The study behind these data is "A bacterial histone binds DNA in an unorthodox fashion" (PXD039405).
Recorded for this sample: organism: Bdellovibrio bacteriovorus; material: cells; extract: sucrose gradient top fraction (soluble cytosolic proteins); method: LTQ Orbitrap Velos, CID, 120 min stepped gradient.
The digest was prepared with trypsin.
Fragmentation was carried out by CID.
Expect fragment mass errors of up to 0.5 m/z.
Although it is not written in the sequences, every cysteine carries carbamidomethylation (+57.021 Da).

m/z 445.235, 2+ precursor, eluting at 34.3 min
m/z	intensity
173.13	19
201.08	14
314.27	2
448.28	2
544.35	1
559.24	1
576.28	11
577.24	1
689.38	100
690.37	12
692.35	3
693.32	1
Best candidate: TVLQDGEK
P(correct): 0.90
Not ruled out: none found
Share of listed intensity explained: 95%
Bonds covered: 2 of 7
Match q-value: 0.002
From protein: Integration host factor subunit alpha (ihfA, Q6MMJ0)
Organism: Bdellovibrio bacteriovorus
Annotated peaks:
173.13,a2
201.08,b2
314.27,b3
559.24,y5-NH3
576.28,y5
577.24,y5+i
689.38,y6
690.37,y6+i